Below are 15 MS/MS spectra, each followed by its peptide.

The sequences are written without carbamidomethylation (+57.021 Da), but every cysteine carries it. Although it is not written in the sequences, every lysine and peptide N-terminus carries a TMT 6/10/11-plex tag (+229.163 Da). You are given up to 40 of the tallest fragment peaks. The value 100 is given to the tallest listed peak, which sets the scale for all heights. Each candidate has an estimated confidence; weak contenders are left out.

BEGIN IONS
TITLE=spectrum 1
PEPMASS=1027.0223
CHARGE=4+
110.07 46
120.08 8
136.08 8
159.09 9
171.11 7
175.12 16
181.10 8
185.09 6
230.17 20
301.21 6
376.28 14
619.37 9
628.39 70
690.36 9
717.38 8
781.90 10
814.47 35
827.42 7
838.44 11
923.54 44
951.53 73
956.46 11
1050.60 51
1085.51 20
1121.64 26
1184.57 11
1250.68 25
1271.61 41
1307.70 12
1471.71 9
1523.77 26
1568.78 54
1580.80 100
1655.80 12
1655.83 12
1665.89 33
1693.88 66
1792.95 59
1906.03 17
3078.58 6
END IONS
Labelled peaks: 175.12 [y1 +R] | 690.36 [y5] | 827.42 [y6 +H] | 956.46 [y7 +E] | 1085.51 [y8 +E] | 1184.57 [y9 +V] | 1271.61 [y10 +S] | 1471.71 [y12 +TV] | 1568.78 [y13 +P] | 1655.80 [y14 +S] | 301.21 [b1 +A] | 628.39 [b4 +LVD] | 814.47 [b5 +W] | 951.53 [b6 +H] | 1050.60 [b7 +V] | 1121.64 [b8 +A] | 1250.68 [b9 +E] | 1307.70 [b10 +G] | 1523.77 [b12 +TD] | 1580.80 [b13 +G] | 1693.88 [b14 +I] | 1792.95 [b15 +V] | 1906.03 [b16 +I] | 781.90 [b13-H2O++] | 838.44 [b14-H2O++] | 923.54 [a6] | 1665.89 [a14] | 171.11 [internal VA] | 185.09 [internal SP] | 110.07 [immonium H] | 159.09 [immonium W] | 230.17 [whole tag]
Best hit: ALVDWHVAEGTDGIVIVGTTGESPTVSVEEHCELIR
Confidence in the match: 0.99
Other possibilities: none found

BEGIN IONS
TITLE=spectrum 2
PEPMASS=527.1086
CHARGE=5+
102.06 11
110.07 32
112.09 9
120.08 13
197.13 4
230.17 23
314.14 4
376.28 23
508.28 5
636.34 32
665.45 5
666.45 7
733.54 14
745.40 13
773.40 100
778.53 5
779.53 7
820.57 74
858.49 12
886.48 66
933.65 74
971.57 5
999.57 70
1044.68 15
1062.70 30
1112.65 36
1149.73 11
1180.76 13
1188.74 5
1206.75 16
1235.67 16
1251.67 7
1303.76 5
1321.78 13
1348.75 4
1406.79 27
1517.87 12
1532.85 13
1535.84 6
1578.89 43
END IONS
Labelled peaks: 376.28 [y1 +K] | 733.54 [y2 +K] | 820.57 [y3 +S] | 933.65 [y4 +L] | 1062.70 [y5 +E] | 1149.73 [y6 +S] | 1206.75 [y7 +G] | 1321.78 [y8 +D] | 508.28 [b2 +MF] | 636.34 [b3 +Q] | 773.40 [b4 +H] | 886.48 [b5 +I] | 999.57 [b6 +L] | 1112.65 [b7 +L] | 1044.68 [y5-H2O] | 1188.74 [y7-H2O] | 1303.76 [y8-H2O] | 745.40 [a4] | 858.49 [a5] | 971.57 [a6] | 314.14 [internal PTD] | 102.06 [immonium E] | 110.07 [immonium H] | 120.08 [immonium F] | 230.17 [whole tag]
Best hit: MFQHILLPTDGSELSKK
Confidence in the match: 0.99
Other possibilities: none found

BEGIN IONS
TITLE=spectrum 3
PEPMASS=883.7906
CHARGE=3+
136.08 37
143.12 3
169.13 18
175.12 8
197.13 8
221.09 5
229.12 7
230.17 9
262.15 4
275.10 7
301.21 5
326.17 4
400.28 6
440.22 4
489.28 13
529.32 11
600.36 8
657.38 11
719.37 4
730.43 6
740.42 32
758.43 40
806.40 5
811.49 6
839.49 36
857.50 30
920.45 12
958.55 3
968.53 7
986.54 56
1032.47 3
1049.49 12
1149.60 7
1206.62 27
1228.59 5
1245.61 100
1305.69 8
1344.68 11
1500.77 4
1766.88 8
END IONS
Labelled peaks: 175.12 [y1 +R] | 262.15 [y2 +S] | 489.28 [y5 +GAV] | 719.37 [y7 +TE] | 806.40 [y8 +S] | 920.45 [y9 +N] | 1049.49 [y10 +E] | 1245.61 [y12 +PV] | 1344.68 [y13 +V] | 1500.77 [y15 +GV] | 301.21 [b1 +A] | 400.28 [b2 +V] | 529.32 [b3 +E] | 600.36 [b4 +A] | 657.38 [b5 +G] | 758.43 [b6 +T] | 857.50 [b7 +V] | 986.54 [b8 +E] | 1149.60 [b9 +Y] | 1206.62 [b10 +G] | 1305.69 [b11 +V] | 1228.59 [y12-NH3] | 740.42 [b6-H2O] | 839.49 [b7-H2O] | 968.53 [b8-H2O] | 730.43 [a6] | 958.55 [a8] | 169.13 [internal VP-CO] | 197.13 [internal VP] | 221.09 [internal YG] | 229.12 [internal VE] | 326.17 [internal PVE] | 440.22 [internal PVEN] | 136.08 [immonium Y] | 230.17 [whole tag]
Best hit: AVEAGTVEYGVVPVENSTEGAVSR
Confidence in the match: 0.99
Other possibilities: none found

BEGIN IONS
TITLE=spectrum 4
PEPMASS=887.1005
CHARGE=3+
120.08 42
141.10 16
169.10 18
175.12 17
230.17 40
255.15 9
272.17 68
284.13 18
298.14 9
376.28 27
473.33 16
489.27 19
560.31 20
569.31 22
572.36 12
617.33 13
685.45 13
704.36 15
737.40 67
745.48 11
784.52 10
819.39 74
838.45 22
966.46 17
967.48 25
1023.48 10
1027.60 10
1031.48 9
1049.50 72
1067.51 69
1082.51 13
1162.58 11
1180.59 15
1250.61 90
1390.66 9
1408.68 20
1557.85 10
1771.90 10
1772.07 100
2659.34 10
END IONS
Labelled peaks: 175.12 [y1 +R] | 272.17 [y2 +P] | 569.31 [y5 +PAE] | 737.40 [y7 +PA] | 838.45 [y8 +T] | 967.48 [y9 +E] | 1082.51 [y10 +D] | 1250.61 [y12 +PA] | 1408.68 [y14 +GT] | 489.27 [b2 +MQ] | 560.31 [b3 +A] | 617.33 [b4 +G] | 704.36 [b5 +S] | 819.39 [b6 +D] | 966.46 [b7 +F] | 1067.51 [b8 +T] | 1180.59 [b9 +L] | 255.15 [y2-NH3] | 1390.66 [y14-H2O] | 1049.50 [b8-H2O] | 1162.58 [b9-H2O] | 141.10 [internal PA-CO] | 169.10 [internal PA] | 284.13 [internal PAD] | 298.14 [internal PAE] | 120.08 [immonium F] | 230.17 [whole tag]
Best hit: MQAGSDFTLAGTPADETPAPAEPR
Confidence in the match: 0.99
Other possibilities: none found

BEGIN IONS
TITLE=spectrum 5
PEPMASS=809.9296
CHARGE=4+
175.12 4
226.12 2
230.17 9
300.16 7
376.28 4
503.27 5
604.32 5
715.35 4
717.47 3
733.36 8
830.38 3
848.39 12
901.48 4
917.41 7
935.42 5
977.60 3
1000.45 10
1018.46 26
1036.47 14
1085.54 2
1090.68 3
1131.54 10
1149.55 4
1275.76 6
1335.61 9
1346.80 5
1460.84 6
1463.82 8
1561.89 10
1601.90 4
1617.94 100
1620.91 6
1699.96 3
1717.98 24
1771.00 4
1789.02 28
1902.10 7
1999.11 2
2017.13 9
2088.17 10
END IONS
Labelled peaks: 175.12 [y1 +R] | 977.60 [y7] | 1090.68 [y8 +I] | 1275.76 [y10 +GQ] | 1346.80 [y11 +A] | 1460.84 [y12 +N] | 1561.89 [y13 +T] | 1717.98 [y15 +VG] | 1789.02 [y16 +A] | 1902.10 [y17 +I] | 2017.13 [y18 +D] | 2088.17 [y19 +A] | 503.27 [b3 +SGE] | 604.32 [b4 +T] | 733.36 [b5 +E] | 848.39 [b6 +D] | 935.42 [b7 +S] | 1036.47 [b8 +T] | 1149.55 [b9 +I] | 1335.61 [b11 +AD] | 1699.96 [y15-H2O] | 1771.00 [y16-H2O] | 1999.11 [y18-H2O] | 715.35 [b5-H2O] | 830.38 [b6-H2O] | 917.41 [b7-H2O] | 1018.46 [b8-H2O] | 1131.54 [b9-H2O] | 300.16 [internal IAD] | 230.17 [whole tag]
Best hit: SGETEDSTIADIAVGTNAGQIKTGSLSR
Confidence in the match: 0.99
Other possibilities: none found

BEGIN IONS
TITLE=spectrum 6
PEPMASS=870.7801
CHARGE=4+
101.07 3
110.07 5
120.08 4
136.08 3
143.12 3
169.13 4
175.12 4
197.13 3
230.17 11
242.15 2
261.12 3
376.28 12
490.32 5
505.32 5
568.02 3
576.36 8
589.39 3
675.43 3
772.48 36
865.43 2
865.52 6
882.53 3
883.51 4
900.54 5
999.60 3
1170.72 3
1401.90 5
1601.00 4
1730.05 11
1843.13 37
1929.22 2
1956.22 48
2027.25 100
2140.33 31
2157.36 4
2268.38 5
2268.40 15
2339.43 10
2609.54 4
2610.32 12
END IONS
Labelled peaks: 376.28 [y1 +K] | 505.32 [y2 +E] | 576.36 [y3 +A] | 675.43 [y4 +V] | 772.48 [y5 +P] | 900.54 [y6 +Q] | 999.60 [y7 +V] | 1401.90 [b7] | 1601.00 [b9 +AQ] | 1730.05 [b10 +E] | 865.52 [b10++] | 1843.13 [b11 +L] | 1956.22 [b12 +L] | 2027.25 [b13 +A] | 2140.33 [b14 +I] | 2268.40 [b15 +Q] | 2339.43 [b16 +A] | 882.53 [y6-H2O] | 883.51 [y6-NH3] | 169.13 [internal PV-CO] | 197.13 [internal PV] | 242.15 [internal IQ] | 101.07 [immonium Q] | 230.17 [whole tag]
Best hit: KALSAKDAQELLAIQAAAVQPVAEK
Confidence in the match: 0.99
Other possibilities: none found

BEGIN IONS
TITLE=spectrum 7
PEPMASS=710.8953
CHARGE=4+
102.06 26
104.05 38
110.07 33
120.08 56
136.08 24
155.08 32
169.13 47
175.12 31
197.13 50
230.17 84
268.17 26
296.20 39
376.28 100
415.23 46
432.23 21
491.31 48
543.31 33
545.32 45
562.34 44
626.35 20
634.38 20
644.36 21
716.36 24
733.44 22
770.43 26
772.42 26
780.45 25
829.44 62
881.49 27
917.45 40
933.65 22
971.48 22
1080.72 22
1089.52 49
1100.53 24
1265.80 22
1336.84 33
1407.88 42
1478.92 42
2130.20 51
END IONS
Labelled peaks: 376.28 [y1 +K] | 933.65 [y4 +TVK] | 1080.72 [y5 +F] | 1265.80 [y7 +NA] | 1336.84 [y8 +A] | 1407.88 [y9 +A] | 1478.92 [y10 +A] | 716.36 [b4] | 971.48 [b7-H2O] | 1100.53 [b8-H2O] | 102.06 [immonium E] | 104.05 [immonium M] | 120.08 [immonium F] | 230.17 [whole tag]
Best hit: ADWNTATEMIAAANAFTVKK
Confidence in the match: 0.90
Other possibilities: none found

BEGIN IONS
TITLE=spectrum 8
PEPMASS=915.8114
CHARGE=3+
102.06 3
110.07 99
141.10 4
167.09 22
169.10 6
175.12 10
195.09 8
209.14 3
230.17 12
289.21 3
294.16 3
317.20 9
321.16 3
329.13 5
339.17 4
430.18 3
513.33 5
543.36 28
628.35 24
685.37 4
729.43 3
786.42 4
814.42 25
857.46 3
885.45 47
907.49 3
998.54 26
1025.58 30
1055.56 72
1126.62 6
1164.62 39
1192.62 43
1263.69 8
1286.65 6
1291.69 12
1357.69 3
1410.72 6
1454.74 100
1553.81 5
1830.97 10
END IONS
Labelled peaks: 175.12 [y1 +R] | 543.36 [y5] | 729.43 [y7 +AD] | 1025.58 [y10 +PAQ] | 1126.62 [y11 +T] | 1286.65 [y12 +C] | 1357.69 [y13 +A] | 1454.74 [y14 +P] | 1553.81 [y15 +V] | 317.20 [b1 +S] | 513.33 [b3 +PV] | 628.35 [b4 +D] | 685.37 [b5 +G] | 814.42 [b6 +E] | 885.45 [b7 +A] | 998.54 [b8 +I] | 1055.56 [b9 +G] | 1192.62 [b10 +H] | 1291.69 [b11 +V] | 289.21 [a1] | 786.42 [a6] | 857.46 [a7] | 1164.62 [a10] | 1263.69 [a11] | 141.10 [internal PA-CO] | 167.09 [internal GH-CO] | 169.10 [internal PA] | 195.09 [internal GH] | 294.16 [internal GHV] | 329.13 [internal PAC] | 430.18 [internal PACT] | 102.06 [immonium E] | 110.07 [immonium H] | 230.17 [whole tag]
Best hit: SPVDGEAIGHVPACTPAQADALIAR
Confidence in the match: 0.99
Other possibilities: none found

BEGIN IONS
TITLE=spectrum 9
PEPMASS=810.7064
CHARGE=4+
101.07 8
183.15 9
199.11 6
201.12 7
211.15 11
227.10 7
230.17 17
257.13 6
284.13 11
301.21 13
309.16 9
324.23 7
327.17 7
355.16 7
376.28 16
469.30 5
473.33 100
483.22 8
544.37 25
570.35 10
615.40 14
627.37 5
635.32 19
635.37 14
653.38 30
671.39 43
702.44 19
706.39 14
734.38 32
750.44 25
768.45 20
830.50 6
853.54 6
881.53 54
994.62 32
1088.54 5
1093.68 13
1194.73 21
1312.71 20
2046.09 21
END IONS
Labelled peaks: 376.28 [y1 +K] | 473.33 [y2 +P] | 544.37 [y3 +A] | 615.40 [y4 +A] | 702.44 [y5 +S] | 830.50 [y6 +Q] | 1312.71 [y11] | 706.39 [y12++ +V] | 2046.09 [y19] | 301.21 [b1 +A] | 469.30 [b3 +PA] | 570.35 [b4 +T] | 671.39 [b5 +T] | 768.45 [b6 +P] | 881.53 [b7 +L] | 994.62 [b8 +L] | 1093.68 [b9 +V] | 1194.73 [b10 +T] | 653.38 [b5-H2O] | 750.44 [b6-H2O] | 853.54 [a7] | 183.15 [internal PL-CO] | 199.11 [internal TP] | 201.12 [internal VT] | 211.15 [internal PL] | 227.10 [internal PE] | 257.13 [internal QQ] | 284.13 [internal PEG] | 309.16 [internal PPGG] | 324.23 [internal PLL] | 327.17 [internal PTQ] | 355.16 [internal PEGA] | 483.22 [internal PEGAQ] | 101.07 [immonium Q] | 230.17 [whole tag]
Best hit: APATTPLLVTPPGGPTQVPEGAQQSAAPK
Confidence in the match: 0.99
Other possibilities: none found

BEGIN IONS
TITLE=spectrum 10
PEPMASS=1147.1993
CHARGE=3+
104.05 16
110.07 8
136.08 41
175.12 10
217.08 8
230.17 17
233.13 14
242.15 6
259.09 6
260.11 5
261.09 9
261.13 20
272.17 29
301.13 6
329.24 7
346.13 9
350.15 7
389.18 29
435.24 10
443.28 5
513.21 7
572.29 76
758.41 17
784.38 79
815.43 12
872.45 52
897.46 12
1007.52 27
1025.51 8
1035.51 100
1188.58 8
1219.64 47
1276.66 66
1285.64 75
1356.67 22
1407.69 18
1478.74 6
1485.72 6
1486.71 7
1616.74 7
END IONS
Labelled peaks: 175.12 [y1 +R] | 272.17 [y2 +P] | 435.24 [y3 +Y] | 572.29 [y4 +H] | 784.38 [y6 +PD] | 897.46 [y7 +I] | 1025.51 [y8 +Q] | 1188.58 [y9 +Y] | 1285.64 [y10 +P] | 1356.67 [y11 +A] | 1485.72 [y12 +E] | 1616.74 [y13 +M] | 329.24 [b1 +V] | 443.28 [b2 +N] | 758.41 [b4 +EW] | 815.43 [b5 +G] | 872.45 [b6 +G] | 1035.51 [b7 +Y] | 1219.64 [b9 +LA] | 1276.66 [b10 +G] | 1407.69 [b11 +M] | 1478.74 [b12 +A] | 1007.52 [y8-H2O] | 217.08 [internal SE] | 233.13 [internal PY-CO] | 242.15 [internal QI] | 259.09 [internal EE] | 260.11 [internal AGM] | 261.09 [internal EM] | 261.13 [internal PY] | 301.13 [internal HY] | 346.13 [internal SEE] | 350.15 [internal PDH] | 389.18 [internal PYQ] | 513.21 [internal PDHY] | 104.05 [immonium M] | 110.07 [immonium H] | 136.08 [immonium Y] | 230.17 [whole tag]
Best hit: VNEWGGYLAGMASEEMEAPYQIPDHYPR
Confidence in the match: 0.99
Other possibilities: none found

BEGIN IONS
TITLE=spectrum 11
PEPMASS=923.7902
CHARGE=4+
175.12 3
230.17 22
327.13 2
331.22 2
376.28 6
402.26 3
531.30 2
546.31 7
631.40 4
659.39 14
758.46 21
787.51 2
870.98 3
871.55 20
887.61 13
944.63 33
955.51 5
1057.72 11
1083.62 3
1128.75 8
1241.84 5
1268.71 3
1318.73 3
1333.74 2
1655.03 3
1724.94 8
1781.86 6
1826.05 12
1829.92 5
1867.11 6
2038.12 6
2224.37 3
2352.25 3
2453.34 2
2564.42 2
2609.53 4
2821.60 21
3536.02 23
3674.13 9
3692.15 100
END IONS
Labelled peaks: 376.28 [y1 +K] | 887.61 [y4 +PGK] | 944.63 [y5 +G] | 1057.72 [y6 +I] | 1128.75 [y7 +A] | 1241.84 [y8 +L] | 1655.03 [y12] | 1867.11 [y14 +PD] | 2224.37 [y15 +K] | 2609.53 [y19] | 2821.60 [y21 +PD] | 331.22 [b1 +T] | 402.26 [b2 +A] | 546.31 [b4 +SG] | 659.39 [b5 +I] | 758.46 [b6 +V] | 871.55 [b7 +I] | 1083.62 [b9 +PD] | 1268.71 [b11 +NA] | 1826.05 [b14 +AEK] | 2038.12 [b16 +PD] | 2352.25 [b19 +QGE] | 2564.42 [b21 +VL] | 631.40 [a5] | 3692.15 [precursor] | 327.13 [internal PDN] | 230.17 [whole tag]
Best hit: TASGIVIPDNAAEKPDQGEVLAIGPGKK
Confidence in the match: 0.99
Other possibilities: none found

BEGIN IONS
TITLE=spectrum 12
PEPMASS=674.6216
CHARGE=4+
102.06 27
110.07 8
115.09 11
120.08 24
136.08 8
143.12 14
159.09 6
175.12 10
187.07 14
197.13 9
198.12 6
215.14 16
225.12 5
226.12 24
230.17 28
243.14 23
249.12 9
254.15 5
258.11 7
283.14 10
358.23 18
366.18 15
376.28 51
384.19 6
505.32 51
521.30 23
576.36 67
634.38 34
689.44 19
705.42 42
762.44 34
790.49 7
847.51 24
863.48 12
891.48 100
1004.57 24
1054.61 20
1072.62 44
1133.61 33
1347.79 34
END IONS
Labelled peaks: 376.28 [y1 +K] | 505.32 [y2 +E] | 576.36 [y3 +A] | 689.44 [y4 +L] | 790.49 [y5 +T] | 847.51 [y6 +G] | 1072.62 [y8 +PQ] | 358.23 [b1 +Q] | 521.30 [b2 +Y] | 634.38 [b3 +L] | 705.42 [b4 +A] | 762.44 [b5 +G] | 891.48 [b6 +E] | 1004.57 [b7 +L] | 1133.61 [b8 +E] | 1054.61 [y8-H2O] | 863.48 [a6] | 187.07 [internal GE] | 197.13 [internal TL-H2O] | 198.12 [internal PQ-CO] | 215.14 [internal TL] | 225.12 [internal EL-H2O] | 226.12 [internal PQ] | 243.14 [internal EL] | 249.12 [internal FT] | 258.11 [internal AGE] | 283.14 [internal PQG] | 384.19 [internal TPQG] | 102.06 [immonium E] | 120.08 [immonium F] | 136.08 [immonium Y] | 230.17 [whole tag]
Best hit: QYLAGELELEFTPQGTLAEK
Confidence in the match: 0.99
Other possibilities: none found

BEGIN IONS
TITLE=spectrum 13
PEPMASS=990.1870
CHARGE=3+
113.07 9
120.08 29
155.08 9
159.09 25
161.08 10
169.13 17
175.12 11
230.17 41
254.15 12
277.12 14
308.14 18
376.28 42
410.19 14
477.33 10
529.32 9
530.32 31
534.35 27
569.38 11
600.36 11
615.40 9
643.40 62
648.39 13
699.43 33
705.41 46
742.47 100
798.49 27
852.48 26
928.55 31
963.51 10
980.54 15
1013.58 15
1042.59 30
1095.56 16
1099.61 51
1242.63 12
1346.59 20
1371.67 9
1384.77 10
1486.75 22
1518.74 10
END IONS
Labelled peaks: 175.12 [y1 +R] | 569.38 [y5] | 1013.58 [y10] | 529.32 [b3 +ALD] | 600.36 [b4 +A] | 699.43 [b5 +V] | 798.49 [b6 +V] | 1486.75 [b12] | 230.17 [whole tag]
Best hit: ALDAVVEDCVNAVGVDVNTASAPLLAR
Confidence in the match: 0.90
Other possibilities: none found

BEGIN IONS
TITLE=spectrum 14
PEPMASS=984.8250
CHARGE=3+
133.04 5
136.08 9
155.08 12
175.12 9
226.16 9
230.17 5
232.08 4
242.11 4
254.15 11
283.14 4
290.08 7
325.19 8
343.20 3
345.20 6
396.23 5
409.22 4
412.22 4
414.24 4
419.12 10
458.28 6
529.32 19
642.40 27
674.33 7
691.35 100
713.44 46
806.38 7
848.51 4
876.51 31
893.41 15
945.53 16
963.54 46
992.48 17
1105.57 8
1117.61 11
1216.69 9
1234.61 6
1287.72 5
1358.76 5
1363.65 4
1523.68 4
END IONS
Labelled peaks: 175.12 [y1 +R] | 409.22 [y3 +SF] | 691.35 [y6 +PAN] | 806.38 [y7 +D] | 893.41 [y8 +S] | 992.48 [y9 +V] | 1105.57 [y10 +I] | 1234.61 [y11 +E] | 1363.65 [y12 +E] | 1523.68 [y13 +C] | 345.20 [b1 +D] | 458.28 [b2 +L] | 529.32 [b3 +A] | 642.40 [b4 +L] | 713.44 [b5 +A] | 876.51 [b6 +Y] | 963.54 [b7 +S] | 1117.61 [b9 +PG] | 1216.69 [b10 +V] | 1287.72 [b11 +A] | 1358.76 [b12 +A] | 674.33 [y6-NH3] | 945.53 [b7-H2O] | 848.51 [a6] | 155.08 [internal PG] | 232.08 [internal AC] | 242.11 [internal SPG] | 254.15 [internal PGV] | 283.14 [internal PAN] | 290.08 [internal CE] | 325.19 [internal PGVA] | 396.23 [internal PGVAA] | 419.12 [internal CEE] | 133.04 [immonium C(cam)] | 136.08 [immonium Y] | 230.17 [whole tag]
Best hit: DLALAYSPGVAAACEEIVSDPANSFR
Confidence in the match: 0.99
Other possibilities: none found

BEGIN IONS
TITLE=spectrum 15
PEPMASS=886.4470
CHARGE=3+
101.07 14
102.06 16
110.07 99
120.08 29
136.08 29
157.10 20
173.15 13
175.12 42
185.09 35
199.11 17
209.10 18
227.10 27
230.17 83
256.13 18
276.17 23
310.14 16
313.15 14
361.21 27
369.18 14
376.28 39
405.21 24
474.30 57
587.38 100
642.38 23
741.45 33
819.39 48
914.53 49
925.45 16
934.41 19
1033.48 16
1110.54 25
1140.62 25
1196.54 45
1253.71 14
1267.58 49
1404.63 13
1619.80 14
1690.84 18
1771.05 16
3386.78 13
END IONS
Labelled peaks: 175.12 [y1 +R] | 276.17 [y2 +T] | 405.21 [y3 +E] | 819.39 [y7] | 934.41 [y8 +D] | 1033.48 [y9 +V] | 1196.54 [y10 +Y] | 1267.58 [y11 +A] | 361.21 [b1 +M] | 474.30 [b2 +L] | 587.38 [b3 +I] | 914.53 [b6 +PTE] | 1140.62 [b8 +PE] | 1253.71 [b9 +L] | 199.11 [internal PT] | 209.10 [internal HA] | 227.10 [internal EP] | 102.06 [immonium E] | 110.07 [immonium H] | 136.08 [immonium Y] | 230.17 [whole tag]
Best hit: MLIPTEPELHAYVDGELDETR
Confidence in the match: 0.99
Other possibilities: none found

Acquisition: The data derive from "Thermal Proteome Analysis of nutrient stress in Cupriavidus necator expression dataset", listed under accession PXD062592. The sample derives from Cupriavidus necator H16. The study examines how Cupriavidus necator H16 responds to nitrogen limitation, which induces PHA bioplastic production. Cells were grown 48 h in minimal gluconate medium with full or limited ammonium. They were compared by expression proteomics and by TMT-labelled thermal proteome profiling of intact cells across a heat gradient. Digested with trypsin. Instrument: Q Exactive. Processing: isotope clusters collapsed and converted to charge 1; other peaks left as measured.